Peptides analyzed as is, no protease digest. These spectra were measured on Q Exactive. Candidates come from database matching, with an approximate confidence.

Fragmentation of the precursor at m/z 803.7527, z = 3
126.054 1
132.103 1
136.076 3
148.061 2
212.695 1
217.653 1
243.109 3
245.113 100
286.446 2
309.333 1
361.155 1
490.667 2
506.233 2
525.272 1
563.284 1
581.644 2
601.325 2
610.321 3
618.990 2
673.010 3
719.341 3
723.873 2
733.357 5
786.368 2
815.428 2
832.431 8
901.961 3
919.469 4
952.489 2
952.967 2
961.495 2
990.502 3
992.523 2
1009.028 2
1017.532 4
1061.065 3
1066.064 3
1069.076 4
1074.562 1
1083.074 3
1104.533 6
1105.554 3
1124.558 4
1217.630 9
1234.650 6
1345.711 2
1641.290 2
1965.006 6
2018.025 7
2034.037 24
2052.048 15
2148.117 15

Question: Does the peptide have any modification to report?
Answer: No.

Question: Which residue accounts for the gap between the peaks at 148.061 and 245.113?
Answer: A difference of 97.052 is observed; it matches proline (P), residue mass 97.053.

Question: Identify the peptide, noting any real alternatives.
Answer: IPANEAHVSANLKTLNQYSIPE - almost certain, 99%

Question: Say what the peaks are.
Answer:
ion	m/z
y2	245.113
b19-18	2034.037
b20-17	2148.117
b19	2052.048
b12	1217.630
b8	832.431
b18	1965.006
b11	1104.533
b7	733.357
b19-18^2	1017.532
b9	919.469
b20^2	1083.074
internal-NQ	243.109
Imm-Y	136.076
b10	990.502
b13	1345.711
y1	148.061
b5	525.272
b20-17^2	1074.562

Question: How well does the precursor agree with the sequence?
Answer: Error in ppm: +1.1 (calculated m/z 803.7518).

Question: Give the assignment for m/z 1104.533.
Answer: For m/z 1104.533, the assignment is b11: the first 11 residues (IPANEAHVSAN), charge 1+.

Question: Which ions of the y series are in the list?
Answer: y1 and y2.

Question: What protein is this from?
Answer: Carbohydrate sulfotransferase 11 (CHST11, Q9NPF2), residues 150 to 171.